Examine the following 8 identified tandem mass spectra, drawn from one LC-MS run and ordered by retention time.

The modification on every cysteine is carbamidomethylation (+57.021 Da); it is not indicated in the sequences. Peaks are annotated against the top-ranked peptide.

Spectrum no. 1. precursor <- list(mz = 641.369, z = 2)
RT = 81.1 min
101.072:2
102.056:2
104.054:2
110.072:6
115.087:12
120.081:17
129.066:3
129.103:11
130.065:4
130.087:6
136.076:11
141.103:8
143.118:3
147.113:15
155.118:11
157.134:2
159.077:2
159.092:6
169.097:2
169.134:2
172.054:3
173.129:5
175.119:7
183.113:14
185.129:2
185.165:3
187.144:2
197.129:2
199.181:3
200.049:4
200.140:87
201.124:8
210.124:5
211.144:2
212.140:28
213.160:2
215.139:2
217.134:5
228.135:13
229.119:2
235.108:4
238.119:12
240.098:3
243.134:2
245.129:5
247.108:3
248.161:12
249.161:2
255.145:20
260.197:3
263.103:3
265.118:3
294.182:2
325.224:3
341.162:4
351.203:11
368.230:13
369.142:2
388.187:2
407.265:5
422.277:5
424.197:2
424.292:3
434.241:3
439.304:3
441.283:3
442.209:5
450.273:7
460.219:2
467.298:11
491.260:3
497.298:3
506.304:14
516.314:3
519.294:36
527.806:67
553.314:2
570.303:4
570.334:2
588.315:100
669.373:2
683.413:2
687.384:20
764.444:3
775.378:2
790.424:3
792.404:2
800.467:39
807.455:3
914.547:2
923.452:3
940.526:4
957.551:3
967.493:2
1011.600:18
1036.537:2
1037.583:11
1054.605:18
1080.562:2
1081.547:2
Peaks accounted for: {"147.11": "y1 +K", "248.16": "y2 +T", "434.24": "y3 +W", "491.26": "y4 +G", "588.32": "y5 +P", "687.38": "y6 +V", "800.47": "y7 +L", "957.55": "y8 +R[Deamidated]", "1054.61": "y9 +P", "527.81": "y9++", "228.14": "b2 +NI", "129.10": "y1-H2O", "130.09": "y1-NH3", "570.30": "y5-H2O", "669.37": "y6-H2O", "940.53": "y8-NH3", "1037.58": "y9-NH3", "519.29": "y9-NH3++", "210.12": "b2-H2O", "200.14": "a2", "169.13": "internal-VP-CO", "185.17": "internal-LV-CO", "197.13": "internal-VP", "211.14": "internal-IP", "213.16": "internal-LV", "255.15": "internal-PR[Deamidated]", "341.16": "internal-PGW", "368.23": "internal-IPR[Deamidated]", "442.21": "internal-PGWT", "467.30": "internal-PR[Deamidated]LV", "159.09": "Imm-W"}
Sequence: NIPR[Deamidated]LVPGWTK
Match confidence: high, 99%
Runners-up: none close
Chemical formula: C60H96N16O15
Calculated monoisotopic mass: 1280.7241 Da
Matched intensity: 62%
Source protein: Isocitrate dehydrogenase [NADP], mitochondrial (IDH2, P48735)
Order taken from the database: N1-I2

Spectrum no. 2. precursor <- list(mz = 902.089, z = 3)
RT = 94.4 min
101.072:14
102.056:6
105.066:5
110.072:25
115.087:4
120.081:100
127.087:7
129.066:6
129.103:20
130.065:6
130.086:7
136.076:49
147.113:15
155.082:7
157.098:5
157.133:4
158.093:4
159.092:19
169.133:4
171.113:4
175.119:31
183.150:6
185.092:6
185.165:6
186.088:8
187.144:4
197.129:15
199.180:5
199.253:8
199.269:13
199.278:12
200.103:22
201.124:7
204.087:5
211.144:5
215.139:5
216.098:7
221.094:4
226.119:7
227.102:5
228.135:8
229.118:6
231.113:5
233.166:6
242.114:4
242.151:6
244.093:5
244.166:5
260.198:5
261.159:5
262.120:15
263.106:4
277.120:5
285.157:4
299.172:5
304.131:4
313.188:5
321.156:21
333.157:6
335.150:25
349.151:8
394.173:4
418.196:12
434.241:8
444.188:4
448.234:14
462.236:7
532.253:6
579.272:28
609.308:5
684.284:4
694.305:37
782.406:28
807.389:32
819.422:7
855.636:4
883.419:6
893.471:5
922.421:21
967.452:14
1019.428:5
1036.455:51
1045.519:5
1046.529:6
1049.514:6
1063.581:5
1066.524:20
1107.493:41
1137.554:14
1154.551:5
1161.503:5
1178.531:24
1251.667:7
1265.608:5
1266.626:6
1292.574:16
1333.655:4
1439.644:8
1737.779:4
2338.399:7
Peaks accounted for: {"175.12": "y1 +R", "335.15": "y2 +C", "448.23": "y3 +I", "579.27": "y4 +M", "694.31": "y5 +D", "807.39": "y6 +I", "922.42": "y7 +D", "1036.46": "y8 +N", "1107.49": "y9 +A", "1178.53": "y10 +A", "1292.57": "y11 +N", "1439.64": "y12 +F", "129.07": "b2 +GA", "186.09": "b3 +G", "349.15": "b4 +Y", "462.24": "b5 +L", "609.31": "b6 +F", "967.45": "b10", "1066.52": "b11 +V", "1137.55": "b12 +A", "1265.61": "b13 +Q", "1019.43": "y8-NH3", "1161.50": "y10-NH3", "101.07": "a2", "158.09": "a3", "321.16": "a4", "434.24": "a5", "171.11": "internal-VA", "200.10": "internal-AQ", "201.12": "internal-DI-CO", "221.09": "internal-GY", "229.12": "internal-DI", "233.17": "internal-LF-CO", "261.16": "internal-LF", "262.12": "internal-FN", "299.17": "internal-VAQ", "333.16": "internal-FNA", "120.08": "Imm-F", "136.08": "Imm-Y"}
Sequence: GAGYLFGSDVVAQFNAANDIDMICR
Match confidence: high, 99%
Runners-up: none close
Chemical formula: C117H178N32O38S2
Calculated monoisotopic mass: 2703.2421 Da
Matched intensity: 61%
Source protein: Serine/threonine-protein phosphatase 4 catalytic subunit (PPP4C, P60510)
Order taken from the database: G1-A2, G7-V10

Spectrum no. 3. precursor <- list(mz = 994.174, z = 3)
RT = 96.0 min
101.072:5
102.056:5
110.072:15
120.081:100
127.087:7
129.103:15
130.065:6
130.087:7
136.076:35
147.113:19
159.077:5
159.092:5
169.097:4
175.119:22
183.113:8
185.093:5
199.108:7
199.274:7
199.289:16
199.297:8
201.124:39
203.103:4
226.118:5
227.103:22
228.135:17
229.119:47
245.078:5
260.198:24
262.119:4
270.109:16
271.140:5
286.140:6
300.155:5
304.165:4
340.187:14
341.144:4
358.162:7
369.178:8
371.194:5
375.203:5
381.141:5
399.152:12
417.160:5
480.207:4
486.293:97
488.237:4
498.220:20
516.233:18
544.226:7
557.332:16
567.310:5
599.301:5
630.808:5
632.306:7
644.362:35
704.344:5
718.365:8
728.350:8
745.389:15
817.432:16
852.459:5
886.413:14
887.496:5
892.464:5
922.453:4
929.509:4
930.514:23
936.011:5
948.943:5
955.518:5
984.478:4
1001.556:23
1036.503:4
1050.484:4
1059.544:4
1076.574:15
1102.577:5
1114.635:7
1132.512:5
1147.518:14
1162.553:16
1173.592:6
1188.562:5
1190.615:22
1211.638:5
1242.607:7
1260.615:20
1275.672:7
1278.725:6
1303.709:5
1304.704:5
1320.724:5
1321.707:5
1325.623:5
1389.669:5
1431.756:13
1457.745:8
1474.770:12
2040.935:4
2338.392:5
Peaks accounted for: {"147.11": "y1 +K", "260.20": "y2 +L", "486.29": "y4 +PE", "557.33": "y5 +A", "644.36": "y6 +S", "929.51": "y8 +NK[Carbamyl]", "1076.57": "y9 +F", "1190.62": "y10 +N", "1303.71": "y11 +L", "1474.77": "y13 +GN", "229.12": "b2 +VE", "286.14": "b3 +G", "516.23": "b5 +TE", "886.41": "b9", "1147.52": "b11 +FN", "1260.62": "b12 +L", "129.10": "y1-H2O", "130.09": "y1-NH3", "1059.54": "y9-NH3", "1173.59": "y10-NH3", "1457.75": "y13-NH3", "369.18": "b4-H2O", "498.22": "b5-H2O", "1242.61": "b12-H2O", "1389.67": "b13-H2O", "201.12": "a2", "488.24": "a5", "159.08": "internal-GT", "169.10": "internal-AP", "185.09": "internal-TT-H2O", "199.11": "internal-PT", "203.10": "internal-TT", "227.10": "internal-EP", "228.14": "internal-NL", "262.12": "internal-FN", "271.14": "internal-VGN", "300.16": "internal-PTT", "304.17": "internal-FVG", "340.19": "internal-PEL", "371.19": "internal-PTTA", "375.20": "internal-FNL", "417.16": "internal-EGTE", "632.31": "internal-PTTAFN", "102.06": "Imm-E", "120.08": "Imm-F", "1304.70": "y11 iso1"}
Sequence: VEGTEPTTAFNLFVGNLNFNK[Carbamyl]SAPELK
Match confidence: high, 99%
Runners-up: none close
Chemical formula: C134H206N34O43
Calculated monoisotopic mass: 2979.4978 Da
Matched intensity: 62%
Source protein: Nucleolin (NCL, P19338)
Order taken from the database: V1-E2, T4-E5, P6-A9, F10-N11, F13-V14, G15-N16, N20-K21, P24-E25

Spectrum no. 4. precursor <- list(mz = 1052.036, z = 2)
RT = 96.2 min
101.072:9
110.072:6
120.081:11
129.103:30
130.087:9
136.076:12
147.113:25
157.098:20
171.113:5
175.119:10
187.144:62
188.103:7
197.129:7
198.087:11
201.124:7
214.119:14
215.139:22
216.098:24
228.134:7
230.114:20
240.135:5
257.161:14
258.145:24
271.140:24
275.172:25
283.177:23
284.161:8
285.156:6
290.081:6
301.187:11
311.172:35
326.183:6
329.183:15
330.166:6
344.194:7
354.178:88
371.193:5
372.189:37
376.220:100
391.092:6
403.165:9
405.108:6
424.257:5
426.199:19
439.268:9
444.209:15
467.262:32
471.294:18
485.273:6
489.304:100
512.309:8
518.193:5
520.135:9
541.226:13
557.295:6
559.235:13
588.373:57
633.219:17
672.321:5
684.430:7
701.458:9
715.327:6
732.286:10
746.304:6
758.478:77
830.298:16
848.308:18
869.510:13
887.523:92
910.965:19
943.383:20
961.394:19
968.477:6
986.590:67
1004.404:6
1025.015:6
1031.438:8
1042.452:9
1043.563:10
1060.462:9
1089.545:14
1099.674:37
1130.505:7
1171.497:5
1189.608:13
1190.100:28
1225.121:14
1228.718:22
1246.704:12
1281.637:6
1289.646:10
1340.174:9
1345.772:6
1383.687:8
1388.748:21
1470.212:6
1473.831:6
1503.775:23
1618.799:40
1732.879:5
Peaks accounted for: {"147.11": "y1 +K", "275.17": "y2 +Q", "376.22": "y3 +T", "489.30": "y4 +L", "588.37": "y5 +V", "701.46": "y6 +L", "758.48": "y7 +G", "887.52": "y8 +E", "986.59": "y9 +V", "1099.67": "y10 +L", "1228.72": "y11 +E", "1388.75": "y12 +C", "1503.78": "y13 +D", "1618.80": "y14 +D", "157.10": "b1 +[Carbamyl]-L", "214.12": "b2 +G", "271.14": "b3 +G", "372.19": "b4 +T", "485.27": "b5 +I", "715.33": "b7 +DD", "1004.40": "b9 +CE", "130.09": "y1-NH3", "257.16": "y2-H2O", "258.15": "y2-NH3", "471.29": "y4-H2O", "684.43": "y6-NH3", "869.51": "y8-H2O", "354.18": "b4-H2O", "467.26": "b5-H2O", "129.10": "a1", "344.19": "a4", "171.11": "internal-GL", "187.14": "internal-TI-CO", "197.13": "internal-TI-H2O", "198.09": "internal-GGT-H2O", "215.14": "internal-TI", "216.10": "internal-GGT", "230.11": "internal-TQ", "290.08": "internal-CE", "329.18": "internal-GGTI", "330.17": "internal-TID", "391.09": "internal-DDC", "403.17": "internal-CEL", "405.11": "internal-DCE", "518.19": "internal-DCEL", "520.14": "internal-DDCE", "101.07": "Imm-Q"}
Sequence: [Carbamyl]-LGGTIDDCELVEGLVLTQK
Match confidence: high, 99%
Runners-up: none close
Chemical formula: C89H151N23O33S
Calculated monoisotopic mass: 2102.0565 Da
Matched intensity: 69%
Source protein: T-complex protein 1 subunit delta (CCT4, P50991)
Order taken from the database: none

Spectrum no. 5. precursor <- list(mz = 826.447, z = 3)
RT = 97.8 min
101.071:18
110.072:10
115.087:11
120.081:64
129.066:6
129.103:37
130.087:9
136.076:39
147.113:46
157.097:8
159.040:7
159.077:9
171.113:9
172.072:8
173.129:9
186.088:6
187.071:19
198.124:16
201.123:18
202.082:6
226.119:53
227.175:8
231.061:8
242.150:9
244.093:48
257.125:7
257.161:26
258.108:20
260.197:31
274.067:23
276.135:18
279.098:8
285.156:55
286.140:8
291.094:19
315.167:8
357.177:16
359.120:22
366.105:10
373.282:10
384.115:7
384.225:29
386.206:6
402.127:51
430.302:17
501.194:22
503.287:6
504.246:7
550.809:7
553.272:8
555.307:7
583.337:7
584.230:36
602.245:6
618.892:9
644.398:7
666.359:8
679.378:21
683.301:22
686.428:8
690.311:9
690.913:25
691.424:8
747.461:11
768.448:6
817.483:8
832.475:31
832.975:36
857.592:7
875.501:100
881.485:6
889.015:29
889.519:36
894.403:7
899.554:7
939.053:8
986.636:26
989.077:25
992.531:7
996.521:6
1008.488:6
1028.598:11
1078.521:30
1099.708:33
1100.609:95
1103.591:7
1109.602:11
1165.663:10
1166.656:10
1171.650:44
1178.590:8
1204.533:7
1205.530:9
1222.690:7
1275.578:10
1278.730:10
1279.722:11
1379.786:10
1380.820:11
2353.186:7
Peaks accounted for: {"147.11": "y1 +K", "260.20": "y2 +L", "373.28": "y3 +L", "644.40": "y6 +AAE", "899.55": "y9 +ALA", "1028.60": "y10 +E", "1165.66": "y11 +H", "583.34": "y11++", "1278.73": "y12 +L", "1379.79": "y13 +T", "768.45": "y15++ +GV", "832.48": "y17++ +GA", "889.02": "y18++ +I", "989.08": "y20++ +TV", "159.04": "b1 +[Carbamyl]-D", "274.07": "b2 +D", "402.13": "b3 +Q", "501.19": "b4 +V", "602.25": "b5 +T", "129.10": "y1-H2O", "130.09": "y1-NH3", "384.12": "b3-H2O", "584.23": "b5-H2O", "683.30": "b6-H2O", "186.09": "internal-GAG", "242.15": "internal-IGA", "285.16": "internal-GAGV", "101.07": "Imm-Q", "110.07": "Imm-H", "832.98": "y17++ iso1", "889.52": "y18++ iso1"}
Sequence: [Carbamyl]-DDQVTVIGAGVTLHEALAAAELLK
Match confidence: high, 99%
Runners-up: none close
Chemical formula: C108H181N29O37
Calculated monoisotopic mass: 2476.3173 Da
Matched intensity: 35%
Source protein: Transketolase (TKT, P29401)
Order taken from the database: G8-A9, G10-V11, A16-A18, A19-E21

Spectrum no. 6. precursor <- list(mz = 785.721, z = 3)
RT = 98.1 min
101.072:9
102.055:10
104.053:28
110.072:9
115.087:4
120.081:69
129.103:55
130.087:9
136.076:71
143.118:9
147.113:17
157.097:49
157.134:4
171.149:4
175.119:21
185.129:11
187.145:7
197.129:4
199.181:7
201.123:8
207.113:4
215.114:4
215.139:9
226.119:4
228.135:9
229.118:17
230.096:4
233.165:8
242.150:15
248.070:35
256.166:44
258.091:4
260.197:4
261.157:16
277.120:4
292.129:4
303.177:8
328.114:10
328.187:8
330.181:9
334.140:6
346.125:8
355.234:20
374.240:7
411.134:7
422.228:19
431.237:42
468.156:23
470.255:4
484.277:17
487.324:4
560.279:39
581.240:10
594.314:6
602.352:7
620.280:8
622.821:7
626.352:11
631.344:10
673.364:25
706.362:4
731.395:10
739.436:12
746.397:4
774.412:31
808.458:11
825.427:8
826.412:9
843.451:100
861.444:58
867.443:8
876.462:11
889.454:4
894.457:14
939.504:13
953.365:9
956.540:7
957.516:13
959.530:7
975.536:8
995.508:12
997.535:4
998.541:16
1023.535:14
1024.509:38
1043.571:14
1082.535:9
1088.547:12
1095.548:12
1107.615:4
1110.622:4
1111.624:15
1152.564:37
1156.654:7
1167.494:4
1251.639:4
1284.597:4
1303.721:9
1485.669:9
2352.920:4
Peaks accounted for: {"175.12": "y1 +R", "303.18": "y2 +Q", "431.24": "y4 +GA", "560.28": "y5 +E", "673.36": "y6 +L", "774.41": "y7 +T", "861.44": "y8 +S", "1024.51": "y9 +Y", "1095.55": "y10 +A", "1152.56": "y11 +G", "1251.64": "y12 +V", "185.13": "b2 +LA", "626.35": "b6", "739.44": "b7 +L", "957.52": "b9 +SM", "808.46": "b8-H2O", "939.50": "b9-H2O", "157.13": "a2", "228.14": "internal-VGA", "292.13": "internal-GAY", "101.07": "Imm-Q", "102.06": "Imm-E", "104.05": "Imm-M", "136.08": "Imm-Y"}
Sequence: LAIQEALSMM[Oxidation]VGAYSTLEGAQR
Match confidence: fairly high, 90%
Runners-up: none close
Chemical formula: C100H167N27O34S2
Calculated monoisotopic mass: 2354.1610 Da
Matched intensity: 35%
Source protein: Proteasome adapter and scaffold protein ECM29 (ECPAS, Q5VYK3)
Order taken from the database: L1-A2, I3-A6, S8-M9, G19-A20

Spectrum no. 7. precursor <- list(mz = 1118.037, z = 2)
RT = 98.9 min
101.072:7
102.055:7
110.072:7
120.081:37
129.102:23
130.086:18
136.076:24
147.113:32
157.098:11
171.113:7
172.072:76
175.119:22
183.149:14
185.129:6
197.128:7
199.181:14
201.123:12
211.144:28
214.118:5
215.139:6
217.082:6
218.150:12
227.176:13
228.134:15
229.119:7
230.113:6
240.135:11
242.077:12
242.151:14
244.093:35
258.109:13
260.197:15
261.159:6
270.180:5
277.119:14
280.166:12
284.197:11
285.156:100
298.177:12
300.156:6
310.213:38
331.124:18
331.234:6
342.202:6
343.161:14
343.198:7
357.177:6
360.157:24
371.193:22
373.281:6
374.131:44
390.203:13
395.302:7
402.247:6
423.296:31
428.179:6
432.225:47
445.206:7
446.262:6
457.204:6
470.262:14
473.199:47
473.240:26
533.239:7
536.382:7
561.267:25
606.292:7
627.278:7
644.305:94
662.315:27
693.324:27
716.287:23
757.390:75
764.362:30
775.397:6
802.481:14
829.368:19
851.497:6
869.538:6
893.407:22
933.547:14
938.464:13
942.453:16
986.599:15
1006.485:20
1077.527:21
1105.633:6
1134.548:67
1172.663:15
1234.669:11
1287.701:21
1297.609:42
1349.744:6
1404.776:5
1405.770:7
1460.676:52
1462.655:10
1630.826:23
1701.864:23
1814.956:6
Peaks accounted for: {"147.11": "y1 +K", "218.15": "y2 +A", "331.23": "y3 +L", "446.26": "y4 +D", "606.29": "y5 +C", "693.32": "y6 +S", "764.36": "y7 +A", "893.41": "y8 +E", "1006.49": "y9 +L", "1077.53": "y10 +A", "1134.55": "y11 +G", "1297.61": "y12 +Y", "1460.68": "y13 +Y", "172.07": "b1 +[Carbamyl]-Q", "285.16": "b2 +I", "432.23": "b3 +F", "561.27": "b4 +E", "662.32": "b5 +T", "775.40": "b6 +I", "938.46": "b7 +Y", "129.10": "y1-H2O", "130.09": "y1-NH3", "201.12": "y2-NH3", "644.31": "b5-H2O", "757.39": "b6-H2O", "185.13": "internal-AL", "197.13": "internal-TI-H2O", "215.14": "internal-TI", "229.12": "internal-DL", "242.15": "internal-GAL", "261.16": "internal-IF", "277.12": "internal-FE", "300.16": "internal-DLA", "371.19": "internal-GALE", "390.20": "internal-IFE", "101.07": "Imm-Q", "102.06": "Imm-E", "120.08": "Imm-F", "136.08": "Imm-Y"}
Sequence: [Carbamyl]-QIFETIYYGALEASCDLAK
Match confidence: high, 99%
Runners-up: none close
Chemical formula: C100H151N23O33S
Calculated monoisotopic mass: 2234.0565 Da
Matched intensity: 55%
Source protein: Ribonucleoside-diphosphate reductase large subunit (RRM1, P23921)
Order taken from the database: none

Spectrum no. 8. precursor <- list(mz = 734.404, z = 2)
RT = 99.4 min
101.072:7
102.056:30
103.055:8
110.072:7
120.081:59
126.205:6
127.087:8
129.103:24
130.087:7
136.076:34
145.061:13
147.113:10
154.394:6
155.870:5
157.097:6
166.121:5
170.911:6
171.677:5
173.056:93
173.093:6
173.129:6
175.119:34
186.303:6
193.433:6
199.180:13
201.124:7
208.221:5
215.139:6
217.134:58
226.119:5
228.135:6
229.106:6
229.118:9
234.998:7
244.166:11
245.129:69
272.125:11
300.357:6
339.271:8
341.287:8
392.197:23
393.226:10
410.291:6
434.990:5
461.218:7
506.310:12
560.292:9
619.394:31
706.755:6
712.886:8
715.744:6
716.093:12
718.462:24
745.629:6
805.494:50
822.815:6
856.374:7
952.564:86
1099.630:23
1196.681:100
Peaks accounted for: {"175.12": "y1 +R", "393.23": "y3 +FA", "506.31": "y4 +L", "619.39": "y5 +L", "718.46": "y6 +V", "805.49": "y7 +S", "952.56": "y8 +F", "1099.63": "y9 +F", "1196.68": "y10 +P", "173.06": "b1 +[Carbamyl]-E", "272.13": "b2 +V", "145.06": "a1", "217.13": "internal-PF-CO", "245.13": "internal-PF", "392.20": "internal-PFF", "102.06": "Imm-E", "120.08": "Imm-F"}
Sequence: [Carbamyl]-EVPFFSVLLFAR
Match confidence: high, 99%
Runners-up: none close
Chemical formula: C72H106N16O17
Calculated monoisotopic mass: 1466.7922 Da
Matched intensity: 68%
Source protein: Ubiquitin thioesterase otulin (OTULIN, Q96BN8)
Order taken from the database: F10-A11

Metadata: The sample material stems from Homo sapiens. Conditions of this sample: material: saliva; clinical group: healthy; fraction: 1. Proteins were cut into peptides with trypsin. Spectra were acquired by HCD fragmentation.